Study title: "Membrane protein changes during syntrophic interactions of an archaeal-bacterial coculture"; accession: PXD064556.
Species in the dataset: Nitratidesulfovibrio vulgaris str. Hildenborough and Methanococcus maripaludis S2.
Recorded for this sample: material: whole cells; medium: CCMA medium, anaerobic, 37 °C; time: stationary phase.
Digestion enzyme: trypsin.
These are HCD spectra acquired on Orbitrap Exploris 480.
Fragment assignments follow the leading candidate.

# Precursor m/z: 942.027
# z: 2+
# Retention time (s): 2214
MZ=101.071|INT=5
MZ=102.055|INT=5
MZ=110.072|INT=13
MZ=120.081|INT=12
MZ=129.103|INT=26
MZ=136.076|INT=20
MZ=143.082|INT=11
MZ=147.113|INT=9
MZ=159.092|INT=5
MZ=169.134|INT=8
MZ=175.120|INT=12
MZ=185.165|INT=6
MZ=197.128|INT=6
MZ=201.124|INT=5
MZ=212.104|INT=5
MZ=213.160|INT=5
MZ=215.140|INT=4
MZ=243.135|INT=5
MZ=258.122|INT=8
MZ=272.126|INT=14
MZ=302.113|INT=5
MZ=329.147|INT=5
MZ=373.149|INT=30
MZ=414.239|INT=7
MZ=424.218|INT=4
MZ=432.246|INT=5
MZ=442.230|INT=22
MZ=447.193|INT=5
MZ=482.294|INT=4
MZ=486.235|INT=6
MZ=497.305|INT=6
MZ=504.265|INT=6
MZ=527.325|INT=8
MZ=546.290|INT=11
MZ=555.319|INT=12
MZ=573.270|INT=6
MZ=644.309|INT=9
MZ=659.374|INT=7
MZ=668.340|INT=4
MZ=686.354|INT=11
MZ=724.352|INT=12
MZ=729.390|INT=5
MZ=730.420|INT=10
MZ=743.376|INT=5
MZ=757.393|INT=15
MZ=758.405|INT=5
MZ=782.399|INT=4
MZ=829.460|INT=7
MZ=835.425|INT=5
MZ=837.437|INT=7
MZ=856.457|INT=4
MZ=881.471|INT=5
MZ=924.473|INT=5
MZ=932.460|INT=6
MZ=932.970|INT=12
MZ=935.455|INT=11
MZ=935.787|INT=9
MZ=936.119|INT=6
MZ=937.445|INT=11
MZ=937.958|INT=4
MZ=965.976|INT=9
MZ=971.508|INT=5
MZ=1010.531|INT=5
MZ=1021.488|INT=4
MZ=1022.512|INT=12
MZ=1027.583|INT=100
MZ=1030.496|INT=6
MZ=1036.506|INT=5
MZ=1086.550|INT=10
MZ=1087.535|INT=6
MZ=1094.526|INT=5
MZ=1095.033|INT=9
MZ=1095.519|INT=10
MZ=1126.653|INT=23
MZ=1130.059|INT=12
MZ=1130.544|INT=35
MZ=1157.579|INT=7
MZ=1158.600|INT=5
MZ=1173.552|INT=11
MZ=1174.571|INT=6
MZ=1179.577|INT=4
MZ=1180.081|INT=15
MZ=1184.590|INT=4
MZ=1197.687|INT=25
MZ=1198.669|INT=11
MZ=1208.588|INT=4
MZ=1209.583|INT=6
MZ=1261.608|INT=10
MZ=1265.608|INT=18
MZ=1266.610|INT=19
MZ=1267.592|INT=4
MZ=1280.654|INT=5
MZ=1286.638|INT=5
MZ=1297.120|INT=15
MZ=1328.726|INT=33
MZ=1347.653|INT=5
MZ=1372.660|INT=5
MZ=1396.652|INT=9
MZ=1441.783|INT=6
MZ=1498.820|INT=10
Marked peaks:
- y_1 +K, 147.113
- y_4 +GEV, 432.246
- y_5 +N, 546.290
- y_6 +I, 659.374
- y_7 +A, 730.420
- y_10 +PTV, 1027.583
- y_11 +V, 1126.653
- y_12 +A, 1197.687
- y_13 +M, 1328.726
- y_15 +GI, 1498.820
- b_2 +AA, 143.082
- b_3 +E, 272.126
- b_5 +LG, 442.230
- b_6 +I, 555.319
- b_7 +M, 686.354
- b_8 +A, 757.393
- b_9 +V, 856.457
- y_1-H2O, 129.103
- y_4-H2O, 414.239
- b_5-H2O, 424.218
- b_7-H2O, 668.340
- immonium E, 102.055
Top candidate: AAELGIMAVPTVAINGEVK
Match confidence: high, 99%
Modifications: none
Chemical formula: C83H143N21O26S
Theoretical neutral mass: 1882.0234 Da
Share of listed intensity explained: 37%
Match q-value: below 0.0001
Protein: Thioredoxin:Glutaredoxin:Thioredoxins/glutaredoxi n (MMP1635, Q6LWS1)
Residues: 46-64
Taxon: Methanococcus maripaludis
Observed mass: 1882.039 Da